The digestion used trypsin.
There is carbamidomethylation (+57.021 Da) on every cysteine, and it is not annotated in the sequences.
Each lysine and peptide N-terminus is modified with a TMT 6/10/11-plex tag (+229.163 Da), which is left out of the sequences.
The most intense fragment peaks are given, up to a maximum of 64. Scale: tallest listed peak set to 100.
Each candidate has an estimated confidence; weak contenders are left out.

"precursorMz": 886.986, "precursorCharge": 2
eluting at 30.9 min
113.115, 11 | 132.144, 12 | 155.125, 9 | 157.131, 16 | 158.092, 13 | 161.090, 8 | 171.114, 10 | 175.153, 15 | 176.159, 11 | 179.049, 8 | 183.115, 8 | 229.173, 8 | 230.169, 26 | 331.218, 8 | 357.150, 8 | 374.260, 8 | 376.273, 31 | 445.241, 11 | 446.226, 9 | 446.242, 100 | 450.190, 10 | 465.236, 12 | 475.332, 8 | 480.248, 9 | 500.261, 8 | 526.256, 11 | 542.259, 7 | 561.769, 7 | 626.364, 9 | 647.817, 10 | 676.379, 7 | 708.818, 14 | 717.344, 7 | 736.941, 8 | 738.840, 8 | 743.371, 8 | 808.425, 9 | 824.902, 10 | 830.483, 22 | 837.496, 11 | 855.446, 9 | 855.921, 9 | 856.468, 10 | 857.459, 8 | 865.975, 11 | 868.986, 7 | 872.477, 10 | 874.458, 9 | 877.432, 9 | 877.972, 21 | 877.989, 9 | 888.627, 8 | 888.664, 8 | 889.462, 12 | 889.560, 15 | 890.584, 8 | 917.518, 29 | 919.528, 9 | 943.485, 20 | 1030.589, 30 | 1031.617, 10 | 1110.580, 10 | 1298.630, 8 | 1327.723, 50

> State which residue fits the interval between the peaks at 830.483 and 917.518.
The gap is 87.035, which matches serine (S), residue mass 87.032.

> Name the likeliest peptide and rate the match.
TDPAELSPEEVK
Conf.: almost certain, 99%

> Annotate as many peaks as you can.
376.273,y1
830.483,y5
917.518,y6
1030.589,y7
1327.723,y10
331.218,b1
446.242,b2
743.371,b5
856.468,b6
943.485,b7
1298.630,b10
877.989,prec-H2O^2+
230.169,whole tag